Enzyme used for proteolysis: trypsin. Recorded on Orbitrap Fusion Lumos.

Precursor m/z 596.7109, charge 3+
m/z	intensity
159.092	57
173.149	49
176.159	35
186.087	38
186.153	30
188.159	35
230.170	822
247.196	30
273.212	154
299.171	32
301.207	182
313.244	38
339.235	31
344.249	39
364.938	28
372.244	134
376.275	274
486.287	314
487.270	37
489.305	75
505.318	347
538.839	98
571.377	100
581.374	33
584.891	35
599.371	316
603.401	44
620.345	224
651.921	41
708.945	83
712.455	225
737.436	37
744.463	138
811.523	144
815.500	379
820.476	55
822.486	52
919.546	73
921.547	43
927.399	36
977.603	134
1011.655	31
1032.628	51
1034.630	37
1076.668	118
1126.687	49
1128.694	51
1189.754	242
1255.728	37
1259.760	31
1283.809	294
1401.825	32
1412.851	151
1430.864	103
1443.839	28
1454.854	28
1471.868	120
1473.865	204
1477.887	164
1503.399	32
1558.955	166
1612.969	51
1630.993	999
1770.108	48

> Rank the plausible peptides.
[+229.1629]-AANIIVK[+229.1629]DEK[+229.1629]
Chance of being right: 99%

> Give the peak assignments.
376.275 y1
505.318 y2
620.345 y3
977.603 y4
489.305 y4(2+)
1076.668 y5
538.839 y5(2+)
1189.754 y6
651.921 y7(2+)
708.945 y8(2+)
744.463 y9(2+)
301.207 b1
372.244 b2
486.287 b3
599.371 b4
712.455 b5
811.523 b6
584.891 b7(2+)
1283.809 b8
1412.851 b9
273.212 a1
344.249 a2
571.377 a4
186.087 internal-AN
299.171 internal-ANI
230.170 whole tag

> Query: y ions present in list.
y1, y2, y3, y4, y5, y6, y7, y8 and y9.

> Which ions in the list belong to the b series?
b1, b2, b3, b4, b5, b6, b7, b8 and b9.

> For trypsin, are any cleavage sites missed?
Yes, 1; the enzyme did not cut after K7.

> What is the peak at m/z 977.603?
m/z 977.603 is due to y4, that is, the last 4 residues (KDEK), charge 1+.